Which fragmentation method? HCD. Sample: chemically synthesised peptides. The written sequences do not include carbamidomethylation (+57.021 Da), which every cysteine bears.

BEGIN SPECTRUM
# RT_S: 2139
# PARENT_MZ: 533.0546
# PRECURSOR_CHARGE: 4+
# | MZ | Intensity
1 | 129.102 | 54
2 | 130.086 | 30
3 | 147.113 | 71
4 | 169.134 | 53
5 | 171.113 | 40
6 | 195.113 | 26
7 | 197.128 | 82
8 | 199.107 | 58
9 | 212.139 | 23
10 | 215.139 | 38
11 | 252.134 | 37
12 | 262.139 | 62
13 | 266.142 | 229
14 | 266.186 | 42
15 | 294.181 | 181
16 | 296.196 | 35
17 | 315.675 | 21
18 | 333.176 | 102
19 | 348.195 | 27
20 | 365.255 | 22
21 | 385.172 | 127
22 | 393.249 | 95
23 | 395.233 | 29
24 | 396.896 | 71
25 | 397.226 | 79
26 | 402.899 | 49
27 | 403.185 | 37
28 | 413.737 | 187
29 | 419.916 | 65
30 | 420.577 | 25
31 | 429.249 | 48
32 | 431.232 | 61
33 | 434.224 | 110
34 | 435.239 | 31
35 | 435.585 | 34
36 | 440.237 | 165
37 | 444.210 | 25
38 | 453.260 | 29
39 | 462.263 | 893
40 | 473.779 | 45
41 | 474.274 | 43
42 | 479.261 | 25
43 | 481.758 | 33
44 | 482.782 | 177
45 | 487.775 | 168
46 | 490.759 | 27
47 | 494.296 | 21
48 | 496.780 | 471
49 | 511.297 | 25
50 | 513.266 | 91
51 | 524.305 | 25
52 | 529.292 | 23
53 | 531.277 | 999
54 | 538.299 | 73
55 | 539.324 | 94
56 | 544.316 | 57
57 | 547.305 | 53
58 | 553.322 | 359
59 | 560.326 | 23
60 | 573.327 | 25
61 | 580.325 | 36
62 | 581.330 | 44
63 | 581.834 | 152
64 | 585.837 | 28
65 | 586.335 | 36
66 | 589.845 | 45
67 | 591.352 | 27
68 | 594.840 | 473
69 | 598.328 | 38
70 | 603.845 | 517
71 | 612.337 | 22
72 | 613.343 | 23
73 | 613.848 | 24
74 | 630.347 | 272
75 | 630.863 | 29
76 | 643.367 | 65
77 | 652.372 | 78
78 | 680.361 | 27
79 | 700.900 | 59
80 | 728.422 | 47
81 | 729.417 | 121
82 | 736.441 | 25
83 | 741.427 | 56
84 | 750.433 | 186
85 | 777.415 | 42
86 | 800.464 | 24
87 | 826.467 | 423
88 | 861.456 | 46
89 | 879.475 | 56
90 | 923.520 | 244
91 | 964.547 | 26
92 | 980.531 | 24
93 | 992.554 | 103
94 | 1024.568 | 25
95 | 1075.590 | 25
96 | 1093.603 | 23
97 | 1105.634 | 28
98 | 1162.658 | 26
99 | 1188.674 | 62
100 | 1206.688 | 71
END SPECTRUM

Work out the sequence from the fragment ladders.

The 4+ precursor ion, m/z 533.0546, has neutral mass 2128.189 Da.

With water plus a proton (19.018) as the starting point, the y ladder from the C-terminus reads:
y1 147.113: +128.095 = K
y2 262.139: +115.026 = D
y3 333.176: +71.037 = A
y4 434.224: +101.048 = T
y5 531.277: +97.053 = P
y6 630.347: +99.070 = V
y7 729.417: +99.070 = V
y8 826.467: +97.050 = P
y9 923.520: +97.053 = P
y10 1024.568: +101.048 = T
From the last y ion up to MH+: 1104.63 = a gap, not read here

b ions: N-terminus first, starting mass one proton (1.007):
b ion 511.297: +510.290 = a gap, not read here
b ion 598.328: +87.031 = S
b ion 879.475: +281.147 = a gap, not read here
b ion 992.554: +113.079 = L/I
b ion 1105.634: +113.080 = L/I
b ion 1206.688: +101.054 = T

What the steps support is [510.290 Da]S[281.147 Da]LLTPPVVPTADK; they leave the rest open. I and L are not distinguished.

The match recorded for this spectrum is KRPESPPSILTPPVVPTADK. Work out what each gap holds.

Gap 510.290 -> KRPE (510.291)
Gap 281.147 -> PPS (281.138)
The whole peptide comes to 2128.189 Da, against 2128.189 measured.

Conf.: near certain, 99%
What each peak is:
- 129.10: y1-H2O
- 130.09: y1-NH3
- 147.11: y1
- 169.13: int(PV-CO)
- 171.11: int(TP-CO)
- 195.11: int(PP)
- 197.13: int(PV)
- 199.11: int(TP)
- 215.14: int(LT)
- 262.14: y2
- 266.14: y5(2+)
- 294.18: int(PPV)
- 296.20: int(PVV)
- 315.68: y6(2+)
- 333.18: y3
- 348.20: b6(2+)
- 385.17: int(PTAD)
- 393.25: int(PPVV)
- 402.90: b11(3+)
- 413.74: y8(2+)
- 431.23: b8-H2O(2+)
- 434.22: y4
- 440.24: b8(2+)
- 453.26: y9-H2O(2+)
- 462.26: y9(2+)
- 487.78: b9-H2O(2+)
- 494.30: int(PVVPT)
- 496.78: b9(2+)
- 511.30: b4
- 513.27: y5-H2O
- 531.28: y5
- 544.32: b10-H2O(2+)
- 553.32: b10(2+)
- 560.33: y11-H2O(2+)
- 580.33: b5-H2O
- 591.35: int(PPVVPT)
- 594.84: b11-H2O(2+)
- 598.33: b5
- 603.85: b11(2+)
- 612.34: y6-H2O
- 630.35: y6
- 643.37: b12-H2O(2+)
- 652.37: b12(2+)
- 700.90: b13(2+)
- 729.42: y7
- 741.43: b14-H2O(2+)
- 750.43: b14(2+)
- 826.47: y8
- 861.46: b8-H2O
- 879.48: b8
- 923.52: y9
- 992.55: b9
- 1024.57: y10
- 1105.63: b10
- 1188.67: b11-H2O
- 1206.69: b11